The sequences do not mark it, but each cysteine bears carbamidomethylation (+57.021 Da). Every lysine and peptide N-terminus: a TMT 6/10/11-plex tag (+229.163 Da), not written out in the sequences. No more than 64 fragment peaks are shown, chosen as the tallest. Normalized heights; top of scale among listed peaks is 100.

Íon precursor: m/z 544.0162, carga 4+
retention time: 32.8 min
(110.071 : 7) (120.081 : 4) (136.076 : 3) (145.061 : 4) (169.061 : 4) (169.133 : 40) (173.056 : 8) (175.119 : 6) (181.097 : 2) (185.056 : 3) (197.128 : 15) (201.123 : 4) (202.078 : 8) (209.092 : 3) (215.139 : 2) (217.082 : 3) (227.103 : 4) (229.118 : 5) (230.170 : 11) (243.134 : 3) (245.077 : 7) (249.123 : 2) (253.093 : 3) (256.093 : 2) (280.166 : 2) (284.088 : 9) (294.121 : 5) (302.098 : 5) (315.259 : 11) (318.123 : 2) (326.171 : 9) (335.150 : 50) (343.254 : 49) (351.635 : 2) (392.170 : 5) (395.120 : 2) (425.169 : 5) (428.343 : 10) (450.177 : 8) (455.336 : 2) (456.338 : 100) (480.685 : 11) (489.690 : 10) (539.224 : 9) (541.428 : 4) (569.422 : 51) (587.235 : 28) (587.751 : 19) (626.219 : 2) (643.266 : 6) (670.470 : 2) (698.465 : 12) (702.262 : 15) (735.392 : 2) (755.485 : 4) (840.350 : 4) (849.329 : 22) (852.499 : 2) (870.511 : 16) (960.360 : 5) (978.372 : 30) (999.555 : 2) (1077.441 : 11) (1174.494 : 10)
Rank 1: LIIEGDEPVEFDHDCR - confident
Formula: C91[13C]4H146N23[15N]O32S
Calculated mass: 2172.0360 Da
Precursor error: -0.2 ppm
Cleavages seen: 15 of 15
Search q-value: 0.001
From protein: Succinate dehydrogenase/fumarate reductase iron-sulfur subunit (EU348_04615, A0A411DJE8)
Residues: 44-59
Precursor neutral mass: 2172.036 Da
Residues the ladder does not order: none
Fragment matches:
110.071	Imm-H
120.081	Imm-F
145.061	internal GD-CO
169.133	internal PV-CO
173.056	internal GD
175.119	y(1)
197.128	internal PV
201.123	internal VE-CO
209.092	internal EP-H2O
215.139	internal IE-CO
217.082	internal DE-CO
227.103	internal EP
229.118	internal VE
230.170	cleaved tag
243.134	internal IE
245.077	internal DE
253.093	internal DH
284.088	internal EGD-H2O
294.121	y(4)^2+
302.098	internal EGD
315.259	a(1)
318.123	y(2)-NH3
326.171	internal EPV
335.150	y(2)
343.254	b(1)
351.635	y(5)^2+
392.170	y(9)^3+
425.169	y(6)^2+
428.343	a(2)
450.177	y(3)
456.338	b(2)
480.685	y(7)-H2O^2+
489.690	y(7)^2+
539.224	y(8)^2+
541.428	a(3)
569.422	b(3)
587.235	y(4)
587.751	y(9)^2+
643.266	y(10)-H2O^2+
670.470	a(4)
698.465	b(4)
702.262	y(5)
755.485	b(5)
849.329	y(6)
852.499	b(6)-H2O
870.511	b(6)
960.360	y(7)-H2O
978.372	y(7)
999.555	b(7)
1077.441	y(8)
1174.494	y(9)

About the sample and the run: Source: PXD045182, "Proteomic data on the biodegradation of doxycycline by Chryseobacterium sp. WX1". The specimen is from Chryseobacterium sp. P567. The sample: strain: WX1; material: cells; time: 24 h; medium: doxycycline degradation medium. The peptides come from proteins digested with trypsin. The fragmentation method was HCD, and the measurements were made on Orbitrap Exploris 480.